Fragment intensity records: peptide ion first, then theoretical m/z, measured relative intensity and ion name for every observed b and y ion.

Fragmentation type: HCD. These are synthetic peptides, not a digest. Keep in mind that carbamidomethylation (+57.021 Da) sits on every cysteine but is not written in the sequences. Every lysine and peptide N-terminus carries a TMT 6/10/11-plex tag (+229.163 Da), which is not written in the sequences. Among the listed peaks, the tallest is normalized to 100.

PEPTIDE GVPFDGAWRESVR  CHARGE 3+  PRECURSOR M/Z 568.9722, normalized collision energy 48
[175.119,44] = y_1
[274.187,4] = y_2
[287.192,53] = b_1
[323.685,1] = y_5(2+)
[361.219,15] = y_3
[386.260,100] = b_2
[416.725,2] = y_6(2+)
[480.754,22] = y_8(2+)
[483.313,2] = b_3
[490.262,14] = y_4
[538.268,1] = y_9(2+)
[630.381,4] = b_4
[660.328,4] = y_11(2+)
[745.408,7] = b_5
[802.430,4] = b_6
[873.467,1] = b_7

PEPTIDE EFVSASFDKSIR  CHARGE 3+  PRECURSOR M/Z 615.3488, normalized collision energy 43
[175.119,100] = y_1
[288.203,11] = y_2
[359.213,99] = b_1
[366.750,85] = y_4(2+)
[375.235,14] = y_3
[424.264,5] = y_5(2+)
[497.798,2] = y_6(2+)
[506.281,80] = b_2
[541.314,5] = y_7(2+)
[576.832,5] = y_8(2+)
[605.350,47] = b_3
[620.348,11] = y_9(2+)
[669.883,7] = y_10(2+)
[692.382,34] = b_4
[732.493,18] = y_4
[735.406,13] = b_9(2+)
[743.417,12] = y_11(2+)
[763.419,18] = b_5
[778.922,5] = b_10(2+)
[835.464,6] = b_11(2+)
[847.520,3] = y_5
[850.451,14] = b_6
[994.588,4] = y_6
[997.519,3] = b_7
[1081.620,6] = y_7
[1112.546,12] = b_8
[1152.657,6] = y_8
[1239.689,13] = y_9
[1338.758,3] = y_10
[1485.826,1] = y_11

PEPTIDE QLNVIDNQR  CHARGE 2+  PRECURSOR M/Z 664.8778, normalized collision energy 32
[175.119,29] = y_1
[303.178,5] = y_2
[358.229,39] = b_1
[417.220,100] = y_3
[471.313,15] = b_2
[532.247,14] = y_4
[585.356,27] = b_3
[645.331,9] = y_5
[684.424,38] = b_4
[744.400,5] = y_6
[797.508,25] = b_5
[858.443,16] = y_7
[912.535,60] = b_6
[971.527,26] = y_8
[1026.578,7] = b_7
[1154.637,9] = b_8